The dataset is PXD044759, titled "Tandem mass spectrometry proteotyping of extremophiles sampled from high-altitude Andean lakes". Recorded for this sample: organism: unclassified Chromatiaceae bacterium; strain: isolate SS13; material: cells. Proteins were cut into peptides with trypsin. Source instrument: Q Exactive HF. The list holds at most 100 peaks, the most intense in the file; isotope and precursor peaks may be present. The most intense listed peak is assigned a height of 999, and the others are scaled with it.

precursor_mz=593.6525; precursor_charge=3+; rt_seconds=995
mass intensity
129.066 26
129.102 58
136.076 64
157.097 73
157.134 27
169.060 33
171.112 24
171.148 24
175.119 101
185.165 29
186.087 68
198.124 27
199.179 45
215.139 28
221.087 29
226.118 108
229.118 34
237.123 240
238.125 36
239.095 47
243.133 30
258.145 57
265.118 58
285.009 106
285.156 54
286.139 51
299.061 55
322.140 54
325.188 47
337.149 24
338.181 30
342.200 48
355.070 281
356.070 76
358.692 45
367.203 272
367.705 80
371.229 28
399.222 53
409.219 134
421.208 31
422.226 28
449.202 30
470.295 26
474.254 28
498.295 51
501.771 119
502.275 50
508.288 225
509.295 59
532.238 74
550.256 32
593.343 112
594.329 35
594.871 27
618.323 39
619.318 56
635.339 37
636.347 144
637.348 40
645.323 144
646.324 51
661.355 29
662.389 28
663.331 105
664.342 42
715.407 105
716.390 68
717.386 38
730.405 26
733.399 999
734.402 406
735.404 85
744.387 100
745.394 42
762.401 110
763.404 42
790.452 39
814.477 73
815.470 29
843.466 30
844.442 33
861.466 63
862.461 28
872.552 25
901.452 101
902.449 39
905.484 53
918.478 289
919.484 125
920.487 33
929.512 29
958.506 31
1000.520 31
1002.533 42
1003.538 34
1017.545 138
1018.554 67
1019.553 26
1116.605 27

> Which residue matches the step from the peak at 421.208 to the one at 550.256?
Peak-to-peak difference 129.048; matches glutamate (E), residue mass 129.043.

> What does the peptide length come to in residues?
The peptide is 16 residues long.

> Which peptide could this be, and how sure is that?
TYGVELVVGQPQVAYR (0.99)

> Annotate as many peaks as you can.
[(733.399, "y6"), (734.402, "a7"), (918.478, "b9"), (367.203, "y6(2+)"), (237.123, "a2"), (508.288, "y4"), (645.323, "b6-H2O"), (636.347, "y5"), (1017.545, "y9"), (409.219, "y3"), (919.484, "b9 13C"), (762.401, "b7"), (226.118, "int. QP"), (663.331, "b6"), (175.119, "y1"), (901.452, "y8-NH3"), (744.387, "b7-H2O"), (735.404, "a7 13C"), (367.705, "y6(2+) 13C"), (532.238, "b5-H2O"), (157.097, "int. GV"), (186.087, "int. GQ"), (1018.554, "y9 13C"), (136.076, "Imm-Y"), (861.466, "b8"), (509.295, "y4 13C"), (265.118, "b2"), (129.102, "int. GV-CO"), (619.318, "y5-NH3"), (322.140, "b3"), (285.156, "int. VGQ"), (399.222, "int. GVEL"), (286.139, "int. GVE"), (646.324, "b6-H2O 13C"), (342.200, "int. VEL"), (325.188, "int. PQV"), (358.692, "y6-NH3(2+)"), (745.394, "b7-H2O 13C"), (763.404, "b7 13C"), (637.348, "y5 13C"), (902.449, "y8-NH3 13C"), (635.339, "a6"), (238.125, "a2 13C"), (229.118, "int. VE"), (920.487, "b9 13C2"), (550.256, "b5"), (1000.520, "y9-NH3"), (421.208, "b4"), (449.202, "int. YGVE"), (338.181, "y2"), (843.466, "b8-H2O"), (243.133, "int. EL"), (215.139, "int. EL-CO"), (862.461, "b8 13C"), (1116.605, "y10"), (198.124, "int. QP-CO"), (1019.553, "y9 13C2"), (171.112, "int. VA")]

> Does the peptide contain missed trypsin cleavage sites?
No missed sites.